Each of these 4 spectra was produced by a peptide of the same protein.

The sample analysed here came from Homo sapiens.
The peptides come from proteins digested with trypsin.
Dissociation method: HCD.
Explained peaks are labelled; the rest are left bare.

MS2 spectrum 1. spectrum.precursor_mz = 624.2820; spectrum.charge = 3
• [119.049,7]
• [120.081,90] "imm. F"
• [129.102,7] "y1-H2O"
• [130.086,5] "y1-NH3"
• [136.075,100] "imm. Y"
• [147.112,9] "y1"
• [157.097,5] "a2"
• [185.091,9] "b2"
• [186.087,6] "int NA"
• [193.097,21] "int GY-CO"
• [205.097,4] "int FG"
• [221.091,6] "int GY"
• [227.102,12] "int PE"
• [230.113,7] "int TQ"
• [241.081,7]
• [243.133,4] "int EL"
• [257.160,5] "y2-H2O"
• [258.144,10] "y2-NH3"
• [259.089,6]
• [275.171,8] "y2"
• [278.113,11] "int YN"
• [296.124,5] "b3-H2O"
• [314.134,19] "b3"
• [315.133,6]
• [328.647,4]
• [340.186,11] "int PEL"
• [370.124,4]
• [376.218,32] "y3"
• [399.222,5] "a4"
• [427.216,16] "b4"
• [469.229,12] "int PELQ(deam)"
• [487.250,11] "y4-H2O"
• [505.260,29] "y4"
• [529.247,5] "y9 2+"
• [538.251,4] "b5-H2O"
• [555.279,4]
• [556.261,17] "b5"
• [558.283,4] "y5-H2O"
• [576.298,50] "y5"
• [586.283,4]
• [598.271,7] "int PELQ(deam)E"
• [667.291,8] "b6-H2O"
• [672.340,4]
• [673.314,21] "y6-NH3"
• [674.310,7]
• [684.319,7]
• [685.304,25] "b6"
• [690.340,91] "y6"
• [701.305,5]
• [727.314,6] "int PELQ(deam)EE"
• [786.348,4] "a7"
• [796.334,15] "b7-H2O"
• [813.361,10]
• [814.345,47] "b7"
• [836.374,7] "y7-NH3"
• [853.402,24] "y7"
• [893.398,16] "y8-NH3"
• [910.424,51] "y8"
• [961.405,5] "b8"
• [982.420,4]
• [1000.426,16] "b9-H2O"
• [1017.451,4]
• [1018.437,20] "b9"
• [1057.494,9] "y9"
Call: SPELQ(deam)EEFGYNAETQK - very high

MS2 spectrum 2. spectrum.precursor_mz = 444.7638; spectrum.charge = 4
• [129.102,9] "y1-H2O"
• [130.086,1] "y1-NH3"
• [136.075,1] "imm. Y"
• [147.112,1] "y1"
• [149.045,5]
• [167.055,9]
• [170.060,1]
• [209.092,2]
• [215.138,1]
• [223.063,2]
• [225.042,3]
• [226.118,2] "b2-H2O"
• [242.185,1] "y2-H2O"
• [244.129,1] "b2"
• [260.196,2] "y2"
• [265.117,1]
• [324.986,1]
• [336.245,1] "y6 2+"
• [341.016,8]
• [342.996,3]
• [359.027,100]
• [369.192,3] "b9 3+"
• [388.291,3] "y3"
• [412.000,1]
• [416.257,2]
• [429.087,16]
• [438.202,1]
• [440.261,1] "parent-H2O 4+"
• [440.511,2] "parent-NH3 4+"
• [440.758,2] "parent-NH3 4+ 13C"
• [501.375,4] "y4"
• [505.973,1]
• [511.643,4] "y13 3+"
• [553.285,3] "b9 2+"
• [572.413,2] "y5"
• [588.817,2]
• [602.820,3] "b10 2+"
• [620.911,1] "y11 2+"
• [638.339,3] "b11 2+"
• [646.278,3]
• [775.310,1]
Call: DKYEKLRGDVAIKLK - very high

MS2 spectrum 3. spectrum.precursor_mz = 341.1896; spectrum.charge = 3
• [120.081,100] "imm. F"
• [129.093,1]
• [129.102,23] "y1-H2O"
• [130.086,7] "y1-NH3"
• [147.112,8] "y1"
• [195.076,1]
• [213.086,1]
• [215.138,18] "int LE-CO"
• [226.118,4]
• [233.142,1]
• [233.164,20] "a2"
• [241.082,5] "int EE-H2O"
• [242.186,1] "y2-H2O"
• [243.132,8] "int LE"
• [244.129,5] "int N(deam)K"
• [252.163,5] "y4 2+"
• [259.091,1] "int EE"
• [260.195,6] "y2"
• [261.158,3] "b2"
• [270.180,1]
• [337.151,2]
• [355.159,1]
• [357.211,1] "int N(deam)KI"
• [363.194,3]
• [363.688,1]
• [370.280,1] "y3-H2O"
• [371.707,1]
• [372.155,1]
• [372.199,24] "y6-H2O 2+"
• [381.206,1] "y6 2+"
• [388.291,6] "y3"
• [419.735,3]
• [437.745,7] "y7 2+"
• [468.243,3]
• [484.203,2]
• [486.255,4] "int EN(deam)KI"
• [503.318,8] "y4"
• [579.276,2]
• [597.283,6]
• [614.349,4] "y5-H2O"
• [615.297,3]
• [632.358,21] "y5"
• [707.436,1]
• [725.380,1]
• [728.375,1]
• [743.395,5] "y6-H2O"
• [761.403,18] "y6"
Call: FLEEN(deam)KIK - very high

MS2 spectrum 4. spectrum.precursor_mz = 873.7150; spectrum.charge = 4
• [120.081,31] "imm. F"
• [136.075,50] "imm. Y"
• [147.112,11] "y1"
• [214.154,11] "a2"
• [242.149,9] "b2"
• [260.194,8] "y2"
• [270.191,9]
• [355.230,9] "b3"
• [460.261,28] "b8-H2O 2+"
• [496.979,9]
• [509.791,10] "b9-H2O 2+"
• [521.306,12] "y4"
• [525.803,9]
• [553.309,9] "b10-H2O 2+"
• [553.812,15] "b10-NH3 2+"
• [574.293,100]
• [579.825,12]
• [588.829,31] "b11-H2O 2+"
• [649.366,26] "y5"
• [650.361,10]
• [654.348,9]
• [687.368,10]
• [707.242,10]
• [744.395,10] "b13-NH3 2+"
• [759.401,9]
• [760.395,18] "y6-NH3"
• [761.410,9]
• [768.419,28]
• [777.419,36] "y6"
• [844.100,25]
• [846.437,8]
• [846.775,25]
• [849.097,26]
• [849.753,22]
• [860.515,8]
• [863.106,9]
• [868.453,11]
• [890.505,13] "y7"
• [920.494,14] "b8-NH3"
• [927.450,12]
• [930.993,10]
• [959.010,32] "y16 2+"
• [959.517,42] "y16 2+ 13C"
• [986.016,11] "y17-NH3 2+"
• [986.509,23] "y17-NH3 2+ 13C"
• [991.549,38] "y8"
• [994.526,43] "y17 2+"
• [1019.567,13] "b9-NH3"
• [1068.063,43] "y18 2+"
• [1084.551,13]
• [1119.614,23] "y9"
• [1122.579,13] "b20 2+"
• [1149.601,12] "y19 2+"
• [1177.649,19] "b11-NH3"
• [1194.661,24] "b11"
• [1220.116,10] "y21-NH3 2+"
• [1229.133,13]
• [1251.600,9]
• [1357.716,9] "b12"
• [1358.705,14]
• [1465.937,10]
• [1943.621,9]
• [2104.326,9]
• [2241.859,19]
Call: QLLLFHNAVSAYFAGNQKQLEQTLQQFNIK - very high

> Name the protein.
Arfaptin-2 (ARFIP2, P53365).

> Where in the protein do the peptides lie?
SPELQEEFGYNAETQK (175-190), DKYEKLRGDVAIKLK (270-284), FLEENKIK (285-292), QLLLFHNAVSAYFAGNQKQLEQTLQQFNIK (297-326).

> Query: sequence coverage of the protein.
69 of 341 residues; coverage 20%.